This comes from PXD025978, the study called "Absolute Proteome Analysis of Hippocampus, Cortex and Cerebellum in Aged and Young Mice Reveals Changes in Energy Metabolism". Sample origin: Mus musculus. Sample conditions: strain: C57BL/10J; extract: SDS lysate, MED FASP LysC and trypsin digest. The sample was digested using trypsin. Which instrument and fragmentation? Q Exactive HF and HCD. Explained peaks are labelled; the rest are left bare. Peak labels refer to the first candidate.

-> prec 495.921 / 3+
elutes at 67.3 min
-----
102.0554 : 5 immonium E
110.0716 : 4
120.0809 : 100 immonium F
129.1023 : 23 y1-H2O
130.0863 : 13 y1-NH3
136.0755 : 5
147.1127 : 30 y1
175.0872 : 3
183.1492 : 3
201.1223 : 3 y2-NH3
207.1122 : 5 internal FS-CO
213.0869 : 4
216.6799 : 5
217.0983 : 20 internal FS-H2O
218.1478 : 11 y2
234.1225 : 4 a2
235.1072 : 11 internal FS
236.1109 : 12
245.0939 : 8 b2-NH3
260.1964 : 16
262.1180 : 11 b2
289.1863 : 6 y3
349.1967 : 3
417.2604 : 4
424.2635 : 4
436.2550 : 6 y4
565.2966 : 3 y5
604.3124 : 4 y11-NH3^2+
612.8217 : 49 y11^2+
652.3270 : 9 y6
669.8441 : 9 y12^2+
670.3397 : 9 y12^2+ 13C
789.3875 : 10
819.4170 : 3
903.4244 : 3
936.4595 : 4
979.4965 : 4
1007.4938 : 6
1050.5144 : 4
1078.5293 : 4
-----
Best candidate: FNPRATFSEFAAK
Probability correct: 99%
PTMs: none
Chemical formula: C69H100N18O19
Explained intensity: 77%
From protein: Transcription elongation regulator 1 (Tcerg1, Q8CGF7)
Location: 743-755
Protein's organism: Mus musculus
Stretches of unproven order: P3-F7